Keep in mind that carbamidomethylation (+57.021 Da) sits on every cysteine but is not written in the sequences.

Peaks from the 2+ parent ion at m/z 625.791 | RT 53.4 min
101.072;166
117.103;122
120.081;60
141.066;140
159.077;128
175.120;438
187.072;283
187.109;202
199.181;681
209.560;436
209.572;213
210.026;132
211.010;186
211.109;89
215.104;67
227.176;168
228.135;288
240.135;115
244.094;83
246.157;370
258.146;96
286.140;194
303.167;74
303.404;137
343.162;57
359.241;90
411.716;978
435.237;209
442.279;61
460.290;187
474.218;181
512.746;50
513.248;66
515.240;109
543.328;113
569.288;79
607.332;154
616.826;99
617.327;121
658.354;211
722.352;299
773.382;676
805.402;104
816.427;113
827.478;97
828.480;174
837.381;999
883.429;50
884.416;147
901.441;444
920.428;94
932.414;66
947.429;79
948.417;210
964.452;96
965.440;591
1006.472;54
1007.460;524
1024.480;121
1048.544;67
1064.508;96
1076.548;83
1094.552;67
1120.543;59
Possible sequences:
1) ADVQDDM[+15.9949]TIAR | very strong
Modifications: oxidation on M7
Explained intensity: 46%
Backbone bonds with an ion: 8 of 10
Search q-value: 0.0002
Precursor neutral mass: 1249.567 Da
Fragment ions: y7 (837.381), y7-CH4SO (773.382), y8 (965.440), y8-CH4SO (901.441), y1 (175.120), y2 (246.157), y6 (722.352), b2 (187.072), y6-CH4SO (658.354), y8-NH3 (948.417), b3 (286.140), y4 (460.290), y8-H2O^2 (474.218), imm Q (101.072), a2 (159.077), y5-CH4SO (543.328), a3 (258.146), y9 (1064.508), y3 (359.241), y8-H2O (947.429), y4-H2O (442.279), internal DVQ (343.162)

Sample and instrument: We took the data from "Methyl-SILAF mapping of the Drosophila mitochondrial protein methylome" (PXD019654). The sample is from Drosophila melanogaster. Cleaved with trypsin. The fragmentation method was HCD.